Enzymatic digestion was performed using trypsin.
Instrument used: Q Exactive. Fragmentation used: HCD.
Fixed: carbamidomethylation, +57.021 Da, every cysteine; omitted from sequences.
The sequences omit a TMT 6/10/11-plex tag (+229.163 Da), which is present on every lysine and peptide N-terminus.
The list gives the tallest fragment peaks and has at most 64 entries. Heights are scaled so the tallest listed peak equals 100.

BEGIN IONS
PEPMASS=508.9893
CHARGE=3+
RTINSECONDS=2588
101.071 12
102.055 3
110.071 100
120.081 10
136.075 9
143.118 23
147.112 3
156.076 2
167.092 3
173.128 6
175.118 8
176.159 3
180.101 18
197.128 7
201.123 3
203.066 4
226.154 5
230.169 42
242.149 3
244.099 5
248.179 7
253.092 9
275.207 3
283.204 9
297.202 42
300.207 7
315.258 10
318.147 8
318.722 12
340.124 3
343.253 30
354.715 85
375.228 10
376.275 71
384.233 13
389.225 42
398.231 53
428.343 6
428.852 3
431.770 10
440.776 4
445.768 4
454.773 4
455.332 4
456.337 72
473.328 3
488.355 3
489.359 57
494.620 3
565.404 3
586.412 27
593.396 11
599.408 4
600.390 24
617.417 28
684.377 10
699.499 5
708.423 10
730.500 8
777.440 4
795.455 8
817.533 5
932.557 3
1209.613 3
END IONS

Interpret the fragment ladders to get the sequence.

Precursor m/z 508.9893, charge 3+, neutral mass 1523.946 Da.

Reading the y ions from the C-terminus, with water plus a proton (19.018) as the start:
y1 376.275: +357.257 = K(+229.16)
y2 489.359: +113.084 = L/I
y3 617.417: +128.058 = Q
y4 730.500: +113.083 = L/I
y5 817.533: +87.033 = S
y6 932.557: +115.024 = D
Intact peptide (MH+) less the final y ion: 592.40 = residues left unassigned

From the N-terminus, the b series, with one proton (1.007) as its origin:
b1 343.253: +342.246 = L/I with the terminal +229.16
b2 456.337: +113.084 = L/I
b3 593.396: +137.059 = H
b4 708.423: +115.027 = D
b5 795.455: +87.032 = S

IIHDSLQLK matches; calculated mass 1523.944 Da. Note that the steps do not separate L from I.

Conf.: near certain
Fragment assignments: {"101.071": "Imm-Q", "110.071": "Imm-H", "173.128": "SL-28 internal", "201.123": "SL internal", "203.066": "DS internal", "230.169": "tag ion", "242.149": "LQ internal", "253.092": "HD internal", "297.202": "b3^2", "315.258": "a1", "340.124": "HDS internal", "343.253": "b1", "354.715": "b4^2", "376.275": "y1", "389.225": "b5-18^2", "398.231": "b5^2", "428.343": "a2", "445.768": "b6-18^2", "454.773": "b6^2", "456.337": "b2", "489.359": "y2", "565.404": "a3", "593.396": "b3", "599.408": "y3-18", "600.390": "y3-17", "617.417": "y3", "708.423": "b4", "730.500": "y4", "777.440": "b5-18", "795.455": "b5", "817.533": "y5", "932.557": "y6"}